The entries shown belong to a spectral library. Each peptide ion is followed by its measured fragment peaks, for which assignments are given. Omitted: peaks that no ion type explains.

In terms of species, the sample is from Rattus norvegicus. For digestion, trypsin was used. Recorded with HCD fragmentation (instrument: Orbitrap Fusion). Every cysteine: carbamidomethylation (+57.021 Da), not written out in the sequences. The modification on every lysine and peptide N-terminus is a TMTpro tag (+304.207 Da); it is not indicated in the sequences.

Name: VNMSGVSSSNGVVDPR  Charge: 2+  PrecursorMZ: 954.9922
[158.092, 1.4] "y1-17"
[175.119, 12.8] "y1"
[254.161, 2.8] "y2-18"
[255.145, 5.9] "y2-17"
[272.172, 100.0] "y2"
[305.214, 3.9] "cleaved tag"
[376.288, 3.4] "a1"
[404.283, 7.0] "b1"
[518.326, 4.0] "b2"
[621.371, 1.3] "a3"
[649.366, 2.5] "b3"
[736.398, 2.3] "b4"
[793.419, 3.5] "b5"
[864.494, 1.1] "a6"
[892.487, 3.7] "b6"
[979.519, 1.7] "b7"
[1637.810, 3.3] "b14"
Match confidence: very strong

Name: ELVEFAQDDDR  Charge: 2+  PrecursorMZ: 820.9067
[120.081, 7.7] "imm. F"
[158.092, 9.0] "y1-17"
[175.119, 77.4] "y1"
[273.119, 9.6] "y2-17"
[290.146, 100.0] "y2"
[305.214, 10.1] "cleaved tag"
[388.146, 4.1] "y3-17"
[405.173, 45.8] "y3"
[406.262, 9.1] "a1"
[434.257, 40.5] "b1"
[503.173, 4.0] "y4-17"
[519.346, 5.4] "a2"
[520.199, 5.3] "y4"
[547.341, 27.9] "b2"
[618.415, 3.7] "a3"
[631.231, 3.6] "y5-17"
[646.409, 20.1] "b3"
[719.295, 6.7] "y6"
[775.452, 27.9] "b4"
[866.363, 23.0] "y7"
[894.525, 3.2] "a5"
[922.520, 10.3] "b5"
[993.556, 5.3] "b6"
[995.405, 8.5] "y8"
[1094.473, 7.8] "y9"
[1207.558, 15.4] "y10"
Match confidence: very strong

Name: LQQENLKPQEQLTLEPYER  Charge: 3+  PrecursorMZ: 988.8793
[175.119, 34.9] "y1"
[226.119, 9.2] "internal-PQ"
[305.214, 47.8] "cleaved tag"
[390.304, 18.9] "a1"
[418.299, 45.9] "b1"
[546.357, 23.1] "b2"
[547.251, 11.5] "y4-17"
[564.278, 100.0] "y4"
[674.415, 13.0] "b3"
[693.320, 15.6] "y5"
[731.947, 65.2] "b7^2"
[803.459, 13.2] "b4"
[806.405, 8.3] "y6"
[907.452, 20.1] "y7"
[917.500, 19.9] "b5"
[968.028, 8.2] "y13^2"
[983.209, 8.1] "precursor-17^3"
[1020.536, 7.9] "y8"
[1030.585, 15.9] "b6"
[1148.593, 10.7] "y9"
[1277.637, 10.0] "y10"
[1502.747, 63.4] "y12"
Match confidence: very strong

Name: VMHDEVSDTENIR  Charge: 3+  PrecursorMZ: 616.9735
[158.092, 5.1] "y1-17"
[175.119, 24.4] "y1"
[245.077, 7.7] "internal-DE"
[253.093, 20.1] "internal-HD"
[269.106, 7.4] "internal-MH"
[271.176, 4.7] "y2-17"
[288.203, 4.6] "y2"
[305.214, 7.5] "cleaved tag"
[336.695, 31.2] "b3^2"
[345.140, 3.6] "internal-TEN"
[364.125, 3.8] "internal-HDE-18"
[376.288, 14.3] "a1"
[382.135, 4.1] "internal-HDE"
[384.133, 5.7] "internal-MHD"
[385.219, 6.4] "y3-17"
[394.208, 100.0] "b4^2"
[402.246, 13.2] "y3"
[404.283, 64.6] "b1"
[458.729, 43.5] "b5^2"
[507.328, 6.8] "a2"
[531.288, 5.4] "y4"
[535.323, 96.5] "b2"
[632.336, 46.5] "y5"
[672.381, 4.1] "b3"
[747.363, 11.1] "y6"
[834.395, 39.2] "y7"
[933.463, 16.9] "y8"
[1044.496, 4.4] "y9-18"
[1062.506, 13.0] "y9"
[1177.532, 12.4] "y10"
Match confidence: very strong

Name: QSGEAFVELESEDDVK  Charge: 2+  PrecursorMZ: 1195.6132
[305.215, 42.5] "cleaved tag"
[405.278, 20.3] "a1"
[433.273, 70.0] "b1"
[451.320, 100.0] "y1"
[492.310, 5.9] "a2"
[520.305, 21.9] "b2"
[550.388, 64.9] "y2"
[577.327, 13.9] "b3"
[665.415, 31.2] "y3"
[678.375, 12.4] "a4"
[706.369, 52.2] "b4"
[749.412, 7.7] "a5"
[777.406, 55.8] "b5"
[780.442, 21.1] "y4"
[896.479, 10.4] "a6"
[909.484, 7.6] "y5"
[924.474, 44.6] "b6"
[996.516, 19.7] "y6"
[1023.542, 24.9] "b7"
[1125.557, 7.2] "y7"
[1126.562, 7.9] "y7 isotope"
[1152.585, 25.9] "b8"
[1187.108, 8.0] "precursor-17^2"
[1238.640, 6.9] "y8"
[1265.675, 6.9] "b9"
[1367.685, 7.7] "y9"
[1368.687, 8.8] "y9 isotope"
Match confidence: very strong